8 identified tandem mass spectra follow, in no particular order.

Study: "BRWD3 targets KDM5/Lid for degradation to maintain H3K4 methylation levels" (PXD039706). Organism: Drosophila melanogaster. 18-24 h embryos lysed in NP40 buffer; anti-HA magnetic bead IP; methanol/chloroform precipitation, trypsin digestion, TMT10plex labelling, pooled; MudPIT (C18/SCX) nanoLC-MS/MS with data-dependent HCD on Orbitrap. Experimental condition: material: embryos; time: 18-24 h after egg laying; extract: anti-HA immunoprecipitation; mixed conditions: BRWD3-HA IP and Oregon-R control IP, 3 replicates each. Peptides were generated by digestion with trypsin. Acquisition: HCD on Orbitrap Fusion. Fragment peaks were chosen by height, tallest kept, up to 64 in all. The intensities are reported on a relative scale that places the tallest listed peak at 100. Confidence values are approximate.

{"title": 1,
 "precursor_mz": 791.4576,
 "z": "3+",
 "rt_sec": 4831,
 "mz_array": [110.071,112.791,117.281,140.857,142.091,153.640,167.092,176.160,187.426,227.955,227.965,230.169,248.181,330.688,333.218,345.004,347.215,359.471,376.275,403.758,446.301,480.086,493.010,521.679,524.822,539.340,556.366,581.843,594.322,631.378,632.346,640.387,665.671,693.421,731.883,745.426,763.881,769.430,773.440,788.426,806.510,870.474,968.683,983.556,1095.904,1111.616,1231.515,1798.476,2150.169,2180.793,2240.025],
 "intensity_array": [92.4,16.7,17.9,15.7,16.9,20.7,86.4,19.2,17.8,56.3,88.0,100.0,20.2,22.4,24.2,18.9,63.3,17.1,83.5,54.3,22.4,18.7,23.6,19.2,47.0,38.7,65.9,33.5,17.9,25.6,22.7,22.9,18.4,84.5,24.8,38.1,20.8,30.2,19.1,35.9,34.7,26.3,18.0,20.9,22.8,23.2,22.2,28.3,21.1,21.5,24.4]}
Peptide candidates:
1. [+229.1629]-IVNHLIENVQLTETYK[+229.1629] - near certain
Monoisotopic mass: 2371.3517 Da
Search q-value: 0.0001
What each peak is:
376.275 → y1
539.340 → y2
640.387 → y3
769.430 → y4
870.474 → y5
983.556 → y6
1111.616 → y7
556.366 → b3
693.421 → b4
347.215 → b4++
806.510 → b5
403.758 → b5++
524.822 → b7++
581.843 → b8++
631.378 → b9++
110.071 → immonium H
230.169 → intact tag

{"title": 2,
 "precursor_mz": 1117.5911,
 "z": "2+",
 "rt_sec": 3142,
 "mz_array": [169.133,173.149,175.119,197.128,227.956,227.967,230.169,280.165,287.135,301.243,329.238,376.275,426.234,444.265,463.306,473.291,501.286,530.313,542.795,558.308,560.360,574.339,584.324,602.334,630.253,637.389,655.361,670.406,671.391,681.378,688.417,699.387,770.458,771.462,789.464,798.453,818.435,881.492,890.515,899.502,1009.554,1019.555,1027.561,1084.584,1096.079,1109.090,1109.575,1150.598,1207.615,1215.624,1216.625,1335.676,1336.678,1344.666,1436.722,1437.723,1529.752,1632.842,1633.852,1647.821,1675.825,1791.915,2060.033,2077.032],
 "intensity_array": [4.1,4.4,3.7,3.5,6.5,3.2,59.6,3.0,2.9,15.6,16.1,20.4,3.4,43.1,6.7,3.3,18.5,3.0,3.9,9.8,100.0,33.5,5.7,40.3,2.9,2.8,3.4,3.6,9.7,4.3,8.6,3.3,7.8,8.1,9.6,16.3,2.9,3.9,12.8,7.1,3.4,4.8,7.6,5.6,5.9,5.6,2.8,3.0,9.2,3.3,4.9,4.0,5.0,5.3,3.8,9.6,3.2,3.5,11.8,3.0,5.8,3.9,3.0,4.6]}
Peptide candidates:
1. [+229.1629]-VDGTPVTQGMETTQPSK[+229.1629] - near certain
Monoisotopic mass: 2233.1666 Da
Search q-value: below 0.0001
What each peak is:
376.275 → y1
463.306 → y2
560.360 → y3
688.417 → y4
789.464 → y5
890.515 → y6
1019.555 → y7
1150.598 → y8
1207.615 → y9
1335.676 → y10
1436.722 → y11
1632.842 → y13
329.238 → b1
444.265 → b2
501.286 → b3
602.334 → b4
699.387 → b5
798.453 → b6
899.502 → b7
1027.561 → b8
1084.584 → b9
1215.624 → b10
1344.666 → b11
670.406 → y4-H2O
671.391 → y4-NH3
771.462 → y5-H2O
584.324 → b4-H2O
681.378 → b5-H2O
881.492 → b7-H2O
1009.554 → b8-H2O
301.243 → a1
473.291 → a3
574.339 → a4
770.458 → a6
169.133 → int PV-CO
197.128 → int PV
287.135 → int TQG
426.234 → int PVTQ
230.169 → intact tag
1216.625 → b10 iso1
1336.678 → y10 iso1

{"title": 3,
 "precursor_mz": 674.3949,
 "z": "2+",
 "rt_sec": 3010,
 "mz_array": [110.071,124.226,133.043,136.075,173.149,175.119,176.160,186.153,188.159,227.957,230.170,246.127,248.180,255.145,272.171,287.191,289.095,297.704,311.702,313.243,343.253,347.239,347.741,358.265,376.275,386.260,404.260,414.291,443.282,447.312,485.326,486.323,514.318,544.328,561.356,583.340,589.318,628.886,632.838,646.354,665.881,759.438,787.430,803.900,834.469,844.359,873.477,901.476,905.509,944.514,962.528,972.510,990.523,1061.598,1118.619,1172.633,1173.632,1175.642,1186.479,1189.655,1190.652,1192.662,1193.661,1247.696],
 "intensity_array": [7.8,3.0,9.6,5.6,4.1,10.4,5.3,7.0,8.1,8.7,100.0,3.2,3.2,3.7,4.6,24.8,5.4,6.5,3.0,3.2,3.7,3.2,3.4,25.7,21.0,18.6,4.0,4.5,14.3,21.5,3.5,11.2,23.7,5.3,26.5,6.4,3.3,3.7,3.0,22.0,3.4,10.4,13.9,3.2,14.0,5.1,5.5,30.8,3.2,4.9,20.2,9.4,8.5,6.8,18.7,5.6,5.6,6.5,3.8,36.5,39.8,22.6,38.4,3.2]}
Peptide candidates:
1. [+229.1629]-GVGAC[+57.0215]LNAK[+229.1629] - near certain
Monoisotopic mass: 1346.7746 Da
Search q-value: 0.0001
What each peak is:
376.275 → y1
447.312 → y2
561.356 → y3
834.469 → y5
905.509 → y6
962.528 → y7
1061.598 → y8
287.191 → b1
386.260 → b2
443.282 → b3
514.318 → b4
787.430 → b6
901.476 → b7
972.510 → b8
544.328 → y3-NH3
358.265 → a2
486.323 → a4
759.438 → a6
873.477 → a7
944.514 → a8
665.881 → precursor-NH3++
289.095 → int GAC[+57.0215]
133.043 → immonium C(cam)
230.170 → intact tag

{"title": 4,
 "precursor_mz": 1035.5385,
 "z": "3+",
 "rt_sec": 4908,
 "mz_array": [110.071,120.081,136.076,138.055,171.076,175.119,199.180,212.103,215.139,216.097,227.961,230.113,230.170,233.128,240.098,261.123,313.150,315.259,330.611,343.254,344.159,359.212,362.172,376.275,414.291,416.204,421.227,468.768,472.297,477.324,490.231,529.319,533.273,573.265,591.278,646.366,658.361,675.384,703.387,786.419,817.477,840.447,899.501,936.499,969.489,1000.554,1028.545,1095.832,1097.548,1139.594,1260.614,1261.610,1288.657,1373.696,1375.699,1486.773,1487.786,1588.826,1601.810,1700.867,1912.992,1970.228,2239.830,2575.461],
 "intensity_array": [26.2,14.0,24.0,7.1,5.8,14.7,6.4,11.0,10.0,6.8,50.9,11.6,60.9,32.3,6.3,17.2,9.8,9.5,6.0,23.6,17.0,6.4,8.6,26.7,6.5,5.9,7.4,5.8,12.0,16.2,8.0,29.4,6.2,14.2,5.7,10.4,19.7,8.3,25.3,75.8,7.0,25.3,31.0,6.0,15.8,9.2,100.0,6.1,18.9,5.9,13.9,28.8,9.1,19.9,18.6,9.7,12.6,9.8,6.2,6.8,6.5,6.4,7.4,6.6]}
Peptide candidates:
1. [+229.1629]-LADEQLEPYTQTLLYQEHGPFQVR - near certain
Monoisotopic mass: 3103.5818 Da
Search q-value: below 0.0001
What each peak is:
175.119 → y1
646.366 → y5
703.387 → y6
840.447 → y7
969.489 → y8
1097.548 → y9
1260.614 → y10
1373.696 → y11
1486.773 → y12
343.254 → b1
414.291 → b2
529.319 → b3
658.361 → b4
786.419 → b5
899.501 → b6
1028.545 → b7
1288.657 → b9
315.259 → a1
1000.554 → a7
212.103 → int TQ-H2O
215.139 → int TL
230.113 → int TQ
233.128 → int PY-CO
261.123 → int PY
344.159 → int PYT-H2O
362.172 → int PYT
490.231 → int PYTQ
591.278 → int PYTQT
110.071 → immonium H
120.081 → immonium F
136.076 → immonium Y
230.170 → intact tag
1487.786 → y12 iso1

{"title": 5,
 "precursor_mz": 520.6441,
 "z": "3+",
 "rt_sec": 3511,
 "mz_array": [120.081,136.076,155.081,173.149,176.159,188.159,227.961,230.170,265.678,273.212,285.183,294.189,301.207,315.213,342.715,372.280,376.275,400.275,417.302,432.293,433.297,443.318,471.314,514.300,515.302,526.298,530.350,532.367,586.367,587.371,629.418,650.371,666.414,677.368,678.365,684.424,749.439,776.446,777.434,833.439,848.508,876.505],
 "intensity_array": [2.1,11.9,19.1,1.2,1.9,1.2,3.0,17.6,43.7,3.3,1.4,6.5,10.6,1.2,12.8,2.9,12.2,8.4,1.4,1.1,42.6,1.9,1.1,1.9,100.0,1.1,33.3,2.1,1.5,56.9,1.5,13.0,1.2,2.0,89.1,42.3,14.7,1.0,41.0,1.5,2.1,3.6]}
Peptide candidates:
1. [+229.1629]-AVDYVVPGPGK[+229.1629] - near certain
Monoisotopic mass: 1558.9125 Da
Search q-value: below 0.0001
What each peak is:
376.275 → y1
433.297 → y2
530.350 → y3
265.678 → y3++
587.371 → y4
294.189 → y4++
684.424 → y5
342.715 → y5++
301.207 → b1
400.275 → b2
515.302 → b3
678.365 → b4
777.434 → b5
876.505 → b6
273.212 → a1
372.280 → a2
650.371 → a4
749.439 → a5
848.508 → a6
155.081 → int PG
136.076 → immonium Y
230.170 → intact tag

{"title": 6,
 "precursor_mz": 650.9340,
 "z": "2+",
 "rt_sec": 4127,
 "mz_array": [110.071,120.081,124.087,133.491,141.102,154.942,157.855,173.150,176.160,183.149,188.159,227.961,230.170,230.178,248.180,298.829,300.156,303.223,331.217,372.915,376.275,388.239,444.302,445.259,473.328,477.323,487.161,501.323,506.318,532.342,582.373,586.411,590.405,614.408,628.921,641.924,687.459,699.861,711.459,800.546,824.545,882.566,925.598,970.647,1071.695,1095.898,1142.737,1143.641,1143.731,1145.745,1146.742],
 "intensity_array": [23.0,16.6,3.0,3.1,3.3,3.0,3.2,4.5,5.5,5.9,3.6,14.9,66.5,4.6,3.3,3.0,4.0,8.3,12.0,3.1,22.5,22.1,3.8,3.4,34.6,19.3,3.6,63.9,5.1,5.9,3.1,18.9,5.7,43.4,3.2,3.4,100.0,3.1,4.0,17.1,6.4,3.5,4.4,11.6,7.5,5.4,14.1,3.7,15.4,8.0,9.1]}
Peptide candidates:
1. [+229.1629]-TGLLPLTK[+229.1629] - near certain
Monoisotopic mass: 1299.8532 Da
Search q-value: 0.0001
What each peak is:
376.275 → y1
477.323 → y2
590.405 → y3
687.459 → y4
800.546 → y5
970.647 → y7
331.217 → b1
388.239 → b2
501.323 → b3
614.408 → b4
711.459 → b5
824.545 → b6
925.598 → b7
303.223 → a1
473.328 → a3
586.411 → a4
641.924 → precursor-H2O++
230.170 → intact tag

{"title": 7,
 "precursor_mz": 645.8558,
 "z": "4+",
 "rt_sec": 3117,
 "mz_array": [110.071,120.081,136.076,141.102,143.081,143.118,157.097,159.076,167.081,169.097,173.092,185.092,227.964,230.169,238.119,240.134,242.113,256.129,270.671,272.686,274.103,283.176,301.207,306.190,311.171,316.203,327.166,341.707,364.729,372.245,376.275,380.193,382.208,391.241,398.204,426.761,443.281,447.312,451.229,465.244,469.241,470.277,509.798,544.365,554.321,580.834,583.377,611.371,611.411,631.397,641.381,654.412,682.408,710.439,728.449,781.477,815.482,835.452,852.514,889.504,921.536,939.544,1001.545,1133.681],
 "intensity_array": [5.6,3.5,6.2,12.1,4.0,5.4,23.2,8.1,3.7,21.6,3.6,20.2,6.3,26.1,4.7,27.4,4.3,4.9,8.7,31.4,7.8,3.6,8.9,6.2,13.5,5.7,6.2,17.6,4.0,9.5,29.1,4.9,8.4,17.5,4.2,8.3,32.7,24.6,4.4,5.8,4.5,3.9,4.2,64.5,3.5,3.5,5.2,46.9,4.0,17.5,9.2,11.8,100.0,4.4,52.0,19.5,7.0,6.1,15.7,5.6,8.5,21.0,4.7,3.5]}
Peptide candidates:
1. [+229.1629]-AAAPAAVASPAAAATSADASPSPAK[+229.1629] - near certain
Monoisotopic mass: 2579.3961 Da
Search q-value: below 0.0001
What each peak is:
376.275 → y1
447.312 → y2
544.365 → y3
272.686 → y3++
631.397 → y4
316.203 → y4++
728.449 → y5
364.729 → y5++
815.482 → y6
1001.545 → y8
301.207 → b1
372.245 → b2
443.281 → b3
611.371 → b5
682.408 → b6
781.477 → b7
852.514 → b8
939.544 → b9
710.439 → y5-H2O
921.536 → b9-H2O
583.377 → a5
654.412 → a6
141.102 → int AP-CO
143.081 → int AA
157.097 → int SP-CO
159.076 → int AS
167.081 → int SP-H2O
169.097 → int AP
173.092 → int AT
185.092 → int SP
238.119 → int ASP-H2O
240.134 → int AAP
256.129 → int ASP
274.103 → int SAD
311.171 → int AAPA
327.166 → int ASPA
382.208 → int PAAAA
230.169 → intact tag

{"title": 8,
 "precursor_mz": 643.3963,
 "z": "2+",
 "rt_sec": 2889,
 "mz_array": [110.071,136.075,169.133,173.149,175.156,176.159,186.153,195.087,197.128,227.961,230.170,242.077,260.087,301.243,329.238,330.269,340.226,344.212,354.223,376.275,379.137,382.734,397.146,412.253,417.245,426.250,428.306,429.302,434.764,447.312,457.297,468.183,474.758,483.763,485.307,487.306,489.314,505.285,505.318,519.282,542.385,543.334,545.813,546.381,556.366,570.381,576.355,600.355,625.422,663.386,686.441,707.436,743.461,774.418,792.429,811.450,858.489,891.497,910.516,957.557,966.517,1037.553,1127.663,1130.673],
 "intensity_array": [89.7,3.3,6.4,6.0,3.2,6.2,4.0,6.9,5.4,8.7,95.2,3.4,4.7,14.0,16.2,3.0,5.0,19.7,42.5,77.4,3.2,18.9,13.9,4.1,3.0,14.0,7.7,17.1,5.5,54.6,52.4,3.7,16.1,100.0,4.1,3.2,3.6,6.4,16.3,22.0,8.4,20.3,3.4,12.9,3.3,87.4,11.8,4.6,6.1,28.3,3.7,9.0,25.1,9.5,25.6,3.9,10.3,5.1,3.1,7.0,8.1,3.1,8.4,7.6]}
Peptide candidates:
1. [+229.1629]-VVDGPNVK[+229.1629] - near certain
Monoisotopic mass: 1284.7807 Da
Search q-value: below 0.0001
What each peak is:
376.275 → y1
686.441 → y4
743.461 → y5
858.489 → y6
957.557 → y7
329.238 → b1
428.306 → b2
543.334 → b3
600.355 → b4
811.450 → b6
910.516 → b7
301.243 → a1
230.170 → intact tag